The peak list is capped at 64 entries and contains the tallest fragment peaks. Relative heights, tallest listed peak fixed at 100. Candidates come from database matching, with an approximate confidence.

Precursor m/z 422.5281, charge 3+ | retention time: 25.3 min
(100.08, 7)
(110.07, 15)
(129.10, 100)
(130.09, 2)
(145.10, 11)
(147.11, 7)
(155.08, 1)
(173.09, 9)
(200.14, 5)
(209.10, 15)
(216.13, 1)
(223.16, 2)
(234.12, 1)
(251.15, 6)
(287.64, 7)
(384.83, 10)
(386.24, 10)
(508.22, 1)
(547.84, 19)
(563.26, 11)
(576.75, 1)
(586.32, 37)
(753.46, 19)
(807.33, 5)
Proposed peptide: LHAHDEANQCK
Confidence in the match: very high
Mods: none | Elemental formula: C51H80N18O18S | Theoretical neutral mass: 1264.5619 Da | Precursor mass error: +0.5 ppm | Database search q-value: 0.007 | Protein: Small ribosomal subunit protein uS17 (rpsQ, Q88QM6) | Species: Pseudomonas putida | Measured neutral mass: 1264.562 Da | Residues whose order the peaks leave open: A3-H4, A7-C10
Interpreted peaks: 110.07 (imm. H) | 129.10 (y1-H2O) | 130.09 (y1-NH3) | 147.11 (y1) | 223.16 (a2) | 251.15 (b2) | 287.64 (b5++) | 384.83 (y10+++) | 508.22 (y9++) | 563.26 (y5) | 576.75 (y10++) | 807.33 (y7)

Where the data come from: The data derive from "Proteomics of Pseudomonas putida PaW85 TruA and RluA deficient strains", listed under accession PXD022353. Species of origin: Pseudomonas putida KT2440. The digestion used trypsin. What were the spectra measured on? LTQ Orbitrap XL.